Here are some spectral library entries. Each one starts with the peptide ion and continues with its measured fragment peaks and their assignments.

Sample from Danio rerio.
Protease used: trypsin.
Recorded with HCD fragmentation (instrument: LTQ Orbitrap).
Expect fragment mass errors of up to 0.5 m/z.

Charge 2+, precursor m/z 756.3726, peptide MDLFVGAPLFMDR
129.16 171
142.10 70
155.03 124
175.09 500 y1
176.11 74
183.05 231
201.12 207
203.38 209
219.22 282
247.00 999 b2
248.08 220
261.23 207
323.18 109
331.49 355
360.07 468 b3
376.08 259
385.93 132
394.23 136
406.80 129
415.06 184
458.03 127
477.02 116
479.14 127 a4
499.09 154
515.96 96
534.21 115
536.66 145
551.14 112 y4-NH3
570.52 122
585.70 104
603.28 91
631.97 82
633.27 146 y11++
637.49 75
682.45 95
687.18 166
751.21 97
761.28 192 y6-NH3
778.37 597 y6
779.48 150 y6 M+1
793.22 107
797.27 170
800.26 90
801.55 86
829.44 194
840.04 61
849.28 536 y7
850.44 273 y7 M+1
906.40 732 y8
907.03 161
992.47 182
1005.54 533 y9
1006.61 162 y9 M+1
1033.72 72
1090.51 46
1091.48 160 b10
1152.58 612 y10
1155.56 202
1219.63 156
1220.90 76
1267.04 107
1329.84 87
1381.19 90
Confidence: 99%

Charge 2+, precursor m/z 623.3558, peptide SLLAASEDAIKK
129.03 744 y1-H2O
136.06 688
147.11 270 y1
173.14 999 a2
175.01 315
184.30 260
201.12 917 b2
219.07 225
221.25 211
227.04 233
256.97 247
275.05 331 y2
315.16 316
320.72 283
332.30 209
355.31 186
369.13 180
388.27 183 y3
414.21 317
425.80 275
454.91 269
459.30 366 y4
463.23 246
466.77 296 y9++
523.68 379 y10++
526.45 236
542.11 354
558.55 262
569.44 249
574.41 200 y5
601.35 290
631.02 279
658.63 300
678.29 264
701.25 222
705.35 161
786.92 238
788.42 170
790.38 134 y7
791.77 132
830.61 255
855.52 207
861.53 863 y8
862.49 498 y8 M+1
866.30 201
899.45 134
932.46 742 y9
934.41 85
944.44 71
965.44 104
976.18 63
996.32 86
1020.52 117
1035.68 105
1046.42 90
1056.02 201
1089.81 206
1092.59 85
1106.72 298
1142.62 89
1191.43 52
Confidence: 99%

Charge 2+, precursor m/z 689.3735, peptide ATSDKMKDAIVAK
129.00 999 y1-H2O
130.08 155
145.03 310 a2
147.01 390 y1
155.05 209 b2-H2O
173.07 256 b2
213.06 123
216.97 112
218.10 685 y2
226.13 243
242.08 209 b3-H2O
284.22 104
317.21 227 y3
331.18 192
360.90 77
361.83 110
363.08 109
375.15 145 b4
428.21 111
430.32 130 y4
436.26 129
482.32 153
486.35 151 b5-NH3
499.29 153
501.35 123 y5
502.56 164 y9++
508.74 164
531.14 217
558.46 133
571.28 121
602.26 124
603.43 190 y11++
634.35 138 b6
655.25 95
702.51 74
730.41 92
733.26 74
758.38 93
762.40 67 b7
786.81 135
825.28 62
831.66 48
845.40 57
861.52 85
875.55 130 y8
889.52 79
948.57 141 b9
955.86 63
988.49 185
989.78 142
990.96 61
999.35 84
1002.56 75
1018.51 138
1033.43 82
1061.79 215
1062.63 105
1085.59 132
1118.57 87 y10
1121.78 43
1134.70 53
1142.43 68 b11-H2O
1160.59 81 b11
1185.62 69
1205.70 96 y11
1214.08 91
1229.56 23
1232.73 46
Confidence: 99%

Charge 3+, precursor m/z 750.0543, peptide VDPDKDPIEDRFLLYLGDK
129.04 999 y1-H2O
130.05 445
135.98 325 imm. Y
147.05 835 y1
169.03 702
185.04 396
209.14 348
213.11 816
226.29 384
244.08 394
248.90 228
262.16 373 y2
310.38 128
319.17 769 y3
324.85 215
341.98 280
359.22 282
369.88 234
426.77 226
432.12 578 y4
438.12 714
456.23 443
479.04 179
493.23 122
503.27 136
555.18 113 b5
561.13 239
567.84 115
575.23 129
595.32 748 y5
615.52 134
620.49 238 y10++
650.44 101
678.84 453 y17+++
679.88 105
699.21 160
706.42 191
714.44 300 b12++
782.19 465
790.13 840 y13++
791.08 340
838.58 281 y14-H2O++
839.54 150
847.38 325 y14++
848.02 401
859.15 401
871.50 193
911.90 557 y15++
944.83 175
960.56 279
969.30 473 y16++
984.46 245
986.52 268
1009.41 130 b9
1018.10 334
1019.30 236
1053.90 140
1081.17 199
1093.46 165
1147.67 219
1148.68 178
1156.73 298
1157.53 114
1186.71 166
1188.48 159
1201.81 222
1220.76 135
1232.40 136
1260.64 138
1262.47 150
1269.61 133
1301.82 110
1344.36 125
1351.92 192
1368.85 162 y11
1377.80 141
1390.62 116
1432.64 75
1433.89 110
1434.77 116
1441.28 306
1451.91 113
1481.77 66 y12
1507.06 169
1551.38 67
1561.86 94 y13-NH3
1565.15 62
1579.01 276 y13
1580.92 77
1619.90 48
1675.87 65 y14-H2O
1694.89 202
1707.52 81
1775.08 64
1790.85 62
1825.01 68
1938.11 53
Confidence: 99%